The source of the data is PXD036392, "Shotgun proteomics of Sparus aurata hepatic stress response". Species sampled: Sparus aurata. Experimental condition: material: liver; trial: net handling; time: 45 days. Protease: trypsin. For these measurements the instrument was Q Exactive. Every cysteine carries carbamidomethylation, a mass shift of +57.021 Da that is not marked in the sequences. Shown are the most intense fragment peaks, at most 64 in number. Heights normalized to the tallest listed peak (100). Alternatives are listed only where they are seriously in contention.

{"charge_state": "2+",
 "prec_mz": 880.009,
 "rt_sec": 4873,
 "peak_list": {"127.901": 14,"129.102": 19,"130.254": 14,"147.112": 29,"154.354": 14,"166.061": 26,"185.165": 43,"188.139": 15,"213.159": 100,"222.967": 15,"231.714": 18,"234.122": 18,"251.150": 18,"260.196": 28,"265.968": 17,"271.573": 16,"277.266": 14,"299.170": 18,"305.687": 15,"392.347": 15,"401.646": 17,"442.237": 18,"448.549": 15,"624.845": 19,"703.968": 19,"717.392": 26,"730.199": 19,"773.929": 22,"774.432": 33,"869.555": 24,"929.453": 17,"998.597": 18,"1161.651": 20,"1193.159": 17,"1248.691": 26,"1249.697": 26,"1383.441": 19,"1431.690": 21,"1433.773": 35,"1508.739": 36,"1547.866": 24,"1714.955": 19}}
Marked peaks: 213.159 b2 | 185.165 a2 | 1433.773 y13 | 774.432 y14^2 M+1 | 147.112 y1 | 260.196 y2 | 717.392 y13^2 | 1249.697 y11 M+1 | 1248.691 y11 | 869.555 y8 | 773.929 y14^2 | 1161.651 y10 | 624.845 y11^2 | 129.102 y1-H2O | 299.170 internal-IGQ | 998.597 y9
Suggested sequence: IVIGQSYEGRPLSVLK (99%)
Modified residues: none | Elemental formula: C80H135N21O23 | Theoretical neutral mass: 1758.0040 Da | Intensity explained: 51% | Bonds covered: 8 of 15 | Protein's organism: Sparus aurata